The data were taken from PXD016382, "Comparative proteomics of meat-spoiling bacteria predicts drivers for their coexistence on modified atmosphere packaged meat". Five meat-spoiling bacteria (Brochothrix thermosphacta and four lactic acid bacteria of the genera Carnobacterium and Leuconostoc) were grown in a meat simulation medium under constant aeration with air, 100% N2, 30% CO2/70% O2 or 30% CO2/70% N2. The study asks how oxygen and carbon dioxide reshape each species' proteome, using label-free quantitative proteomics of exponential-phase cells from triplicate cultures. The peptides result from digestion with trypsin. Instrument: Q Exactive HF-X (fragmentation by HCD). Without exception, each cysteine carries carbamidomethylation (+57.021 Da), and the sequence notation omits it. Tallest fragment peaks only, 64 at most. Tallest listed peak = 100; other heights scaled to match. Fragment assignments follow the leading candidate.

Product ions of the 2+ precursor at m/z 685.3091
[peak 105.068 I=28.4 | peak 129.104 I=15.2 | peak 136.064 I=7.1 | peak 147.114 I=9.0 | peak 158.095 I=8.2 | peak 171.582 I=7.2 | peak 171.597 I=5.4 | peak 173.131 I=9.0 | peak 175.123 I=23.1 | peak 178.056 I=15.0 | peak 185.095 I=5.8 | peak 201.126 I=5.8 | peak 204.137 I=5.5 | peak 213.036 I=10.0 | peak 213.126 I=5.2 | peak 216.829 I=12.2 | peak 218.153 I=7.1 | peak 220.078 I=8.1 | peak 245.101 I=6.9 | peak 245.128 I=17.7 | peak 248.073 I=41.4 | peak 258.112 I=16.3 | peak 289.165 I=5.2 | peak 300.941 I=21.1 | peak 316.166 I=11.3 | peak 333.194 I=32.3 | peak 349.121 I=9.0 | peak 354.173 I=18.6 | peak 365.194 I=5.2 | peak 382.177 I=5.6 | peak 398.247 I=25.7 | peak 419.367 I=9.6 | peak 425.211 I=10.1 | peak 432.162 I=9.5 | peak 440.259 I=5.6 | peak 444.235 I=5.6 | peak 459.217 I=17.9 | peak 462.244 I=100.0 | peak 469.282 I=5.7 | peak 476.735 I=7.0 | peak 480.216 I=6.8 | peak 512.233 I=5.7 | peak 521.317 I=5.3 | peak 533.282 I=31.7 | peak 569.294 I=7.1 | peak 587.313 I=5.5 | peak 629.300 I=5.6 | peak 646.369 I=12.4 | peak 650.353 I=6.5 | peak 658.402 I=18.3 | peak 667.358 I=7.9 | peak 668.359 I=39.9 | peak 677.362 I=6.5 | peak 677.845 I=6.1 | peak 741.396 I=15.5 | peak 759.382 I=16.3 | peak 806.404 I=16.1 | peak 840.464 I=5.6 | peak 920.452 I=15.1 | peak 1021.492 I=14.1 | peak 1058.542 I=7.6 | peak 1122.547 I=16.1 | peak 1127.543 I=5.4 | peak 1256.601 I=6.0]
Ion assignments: 147.114 (y1 +K); 218.153 (y2 +A); 365.194 (y3 +M[+15.9949]); 462.244 (y4 +P); 533.282 (y5 +A); 646.369 (y6 +L); 806.404 (y7 +C); 920.452 (y8 +N); 1021.492 (y9 +T); 1122.547 (y10 +T); 248.073 (b2 +SC); 349.121 (b3 +T); 129.104 (y1-18); 201.126 (y2-17); 398.247 (y4-64); 444.235 (y4-18); 469.282 (y5-64); 1058.542 (y10-64); 432.162 (b4-18); 220.078 (a2)
Proposed peptide: SCTTNCLAPM[+15.9949]AK
Assignment confidence: 98%
Chemical formula: C53H92N16O20S3
Calculated monoisotopic mass: 1368.5836 Da
Precursor error: +14.6 ppm
Intensity explained: 42%
Cleavages seen: 10 of 11
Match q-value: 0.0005
Measured neutral mass: 1368.604 Da
Specificity: one end was not made by the enzyme